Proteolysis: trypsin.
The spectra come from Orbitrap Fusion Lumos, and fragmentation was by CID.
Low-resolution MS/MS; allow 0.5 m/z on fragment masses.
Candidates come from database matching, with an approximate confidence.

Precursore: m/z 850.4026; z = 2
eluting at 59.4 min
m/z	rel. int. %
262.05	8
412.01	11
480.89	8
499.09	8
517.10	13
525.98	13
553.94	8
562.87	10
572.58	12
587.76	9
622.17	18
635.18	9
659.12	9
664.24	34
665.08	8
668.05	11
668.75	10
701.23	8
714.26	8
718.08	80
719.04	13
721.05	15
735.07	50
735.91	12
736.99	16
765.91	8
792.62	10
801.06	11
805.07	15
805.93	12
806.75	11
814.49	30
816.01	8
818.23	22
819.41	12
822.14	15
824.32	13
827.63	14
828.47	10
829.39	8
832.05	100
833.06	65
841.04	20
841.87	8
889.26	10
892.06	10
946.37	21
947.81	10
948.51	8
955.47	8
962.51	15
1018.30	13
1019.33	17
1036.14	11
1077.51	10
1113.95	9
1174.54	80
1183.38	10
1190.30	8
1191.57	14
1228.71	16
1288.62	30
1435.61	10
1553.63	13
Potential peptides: {"TYM[Oxidation]NPDNLAFQEIK": "very strong"}
Mods: oxidation on M3 | Mass error: -1.0 ppm | Explained intensity: 41% | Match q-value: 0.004 | Neutral mass: 1698.791 Da
Fragment assignments: 1174.54 -> y(10)+ | 718.08 -> y(12)++ | 735.07 -> y(6)+ | 664.24 -> y(5)+ | 1288.62 -> y(11)+ | 1019.33 -> b(9)-NH3+ | 721.05 -> b(6)-NH3+ | 962.51 -> y(8)+ | 525.98 -> b(4)+ | 517.10 -> y(4)+ | 1553.63 -> b(13)+ | 1018.30 -> b(9)-H2O+ | 735.91 -> y(6)+ iso1 | 412.01 -> b(3)+ | 1183.38 -> b(10)+ | 1077.51 -> y(9)+ | 1435.61 -> y(12)+ | 587.76 -> y(10)++ | 499.09 -> y(4)-H2O+ | 665.08 -> y(5)+ iso1